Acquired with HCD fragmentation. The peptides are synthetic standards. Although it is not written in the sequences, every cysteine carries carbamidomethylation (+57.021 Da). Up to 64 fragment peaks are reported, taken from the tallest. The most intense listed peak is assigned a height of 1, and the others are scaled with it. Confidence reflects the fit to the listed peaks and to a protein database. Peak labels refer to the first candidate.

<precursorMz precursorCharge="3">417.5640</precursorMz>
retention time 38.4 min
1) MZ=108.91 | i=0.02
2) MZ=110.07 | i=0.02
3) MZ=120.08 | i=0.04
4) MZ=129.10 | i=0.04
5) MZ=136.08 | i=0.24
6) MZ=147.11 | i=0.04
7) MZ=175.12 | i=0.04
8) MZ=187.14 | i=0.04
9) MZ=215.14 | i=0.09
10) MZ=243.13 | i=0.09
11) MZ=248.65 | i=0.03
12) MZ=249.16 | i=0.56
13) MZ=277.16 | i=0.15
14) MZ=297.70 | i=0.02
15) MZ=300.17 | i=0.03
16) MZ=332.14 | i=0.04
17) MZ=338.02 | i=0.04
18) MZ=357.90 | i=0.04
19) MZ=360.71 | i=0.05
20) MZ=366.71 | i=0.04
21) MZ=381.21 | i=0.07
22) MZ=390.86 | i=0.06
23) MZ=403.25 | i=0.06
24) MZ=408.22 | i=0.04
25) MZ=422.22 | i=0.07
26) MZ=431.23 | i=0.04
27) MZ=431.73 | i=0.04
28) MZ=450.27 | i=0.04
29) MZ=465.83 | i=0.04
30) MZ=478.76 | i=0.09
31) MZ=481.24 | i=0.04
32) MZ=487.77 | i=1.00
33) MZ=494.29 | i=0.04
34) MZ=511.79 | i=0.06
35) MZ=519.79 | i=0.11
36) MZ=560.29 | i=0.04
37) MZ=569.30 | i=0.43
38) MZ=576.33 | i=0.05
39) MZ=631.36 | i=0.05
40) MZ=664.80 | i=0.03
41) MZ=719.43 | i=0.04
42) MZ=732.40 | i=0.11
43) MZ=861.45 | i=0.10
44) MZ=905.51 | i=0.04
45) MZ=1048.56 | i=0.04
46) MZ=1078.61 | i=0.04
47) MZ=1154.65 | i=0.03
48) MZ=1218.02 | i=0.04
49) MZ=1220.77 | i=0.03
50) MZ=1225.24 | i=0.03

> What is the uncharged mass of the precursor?
It is 1249.670 Da, since (m/z − 1.00728) × 3 gives that value.

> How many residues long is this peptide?
The peptide has 10 residues.

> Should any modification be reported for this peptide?
None.

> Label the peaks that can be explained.
y1 at 147.11; y3 at 381.21; y4 at 494.29; y5 at 631.36; y6 at 732.40; y6++ at 366.71; y7 at 861.45; y7++ at 431.23; y8++ at 487.77; y9++ at 569.30; b2 at 277.16; y1-H2O at 129.10; y7-H2O++ at 422.22; y8-H2O++ at 478.76; y9-H2O++ at 560.29; a2 at 249.16; internal-LE-CO at 215.14; internal-LE at 243.13; Imm-H at 110.07; Imm-F at 120.08; Imm-Y at 136.08

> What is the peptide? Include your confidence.
- LYLETHLSFK (99%)

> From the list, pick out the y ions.
y1, y3, y4, y5, y6, y7, y8 and y9.

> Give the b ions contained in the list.
b2.